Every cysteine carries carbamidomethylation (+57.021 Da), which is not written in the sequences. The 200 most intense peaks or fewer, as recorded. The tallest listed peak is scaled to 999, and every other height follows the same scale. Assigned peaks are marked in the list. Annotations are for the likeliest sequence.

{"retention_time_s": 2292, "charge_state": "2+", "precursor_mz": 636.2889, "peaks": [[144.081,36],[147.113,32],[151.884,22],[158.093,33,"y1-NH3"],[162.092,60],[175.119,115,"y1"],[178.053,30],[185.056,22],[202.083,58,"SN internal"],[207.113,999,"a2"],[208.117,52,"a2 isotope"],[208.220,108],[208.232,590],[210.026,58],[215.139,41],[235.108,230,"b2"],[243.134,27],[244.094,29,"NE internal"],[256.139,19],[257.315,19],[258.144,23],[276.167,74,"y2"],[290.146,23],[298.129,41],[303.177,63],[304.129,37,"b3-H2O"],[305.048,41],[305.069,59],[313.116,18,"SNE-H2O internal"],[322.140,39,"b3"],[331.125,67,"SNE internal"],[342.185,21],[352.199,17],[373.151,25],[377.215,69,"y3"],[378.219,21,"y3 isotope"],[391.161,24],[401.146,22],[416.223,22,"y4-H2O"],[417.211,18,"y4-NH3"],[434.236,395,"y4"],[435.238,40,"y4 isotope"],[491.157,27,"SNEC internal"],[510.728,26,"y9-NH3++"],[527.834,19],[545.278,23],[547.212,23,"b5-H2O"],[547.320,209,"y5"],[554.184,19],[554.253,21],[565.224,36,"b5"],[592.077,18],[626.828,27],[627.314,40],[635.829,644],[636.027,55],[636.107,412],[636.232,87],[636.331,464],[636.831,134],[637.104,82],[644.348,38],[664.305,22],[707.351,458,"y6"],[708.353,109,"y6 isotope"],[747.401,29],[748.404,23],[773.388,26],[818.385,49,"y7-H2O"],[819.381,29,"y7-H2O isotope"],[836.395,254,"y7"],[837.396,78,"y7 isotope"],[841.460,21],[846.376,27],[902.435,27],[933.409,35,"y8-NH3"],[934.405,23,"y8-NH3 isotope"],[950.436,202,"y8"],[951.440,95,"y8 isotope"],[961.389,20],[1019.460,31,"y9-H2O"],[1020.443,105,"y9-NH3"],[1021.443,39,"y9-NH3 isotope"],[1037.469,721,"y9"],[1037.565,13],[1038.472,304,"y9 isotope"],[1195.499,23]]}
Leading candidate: SFSNECLGTTR, probability 99%
Modified residues: only the fixed ones
Molecular formula: C51H82N16O20S
Calculated mass: 1270.5612 Da
Matched intensity: 58%
Bond coverage: 9 of 10
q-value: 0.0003
Protein: Peptidyl-glycine alpha-amidating monooxygenase (Pam, P97467)

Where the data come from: The sample was prepared from Mus musculus. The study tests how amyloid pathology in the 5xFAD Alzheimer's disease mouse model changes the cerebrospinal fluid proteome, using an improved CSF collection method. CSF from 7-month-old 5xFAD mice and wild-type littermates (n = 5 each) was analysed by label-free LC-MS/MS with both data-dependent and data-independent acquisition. Conditions of this sample: material: cerebrospinal fluid. Proteolysis: trypsin. These are HCD spectra acquired on Q Exactive HF.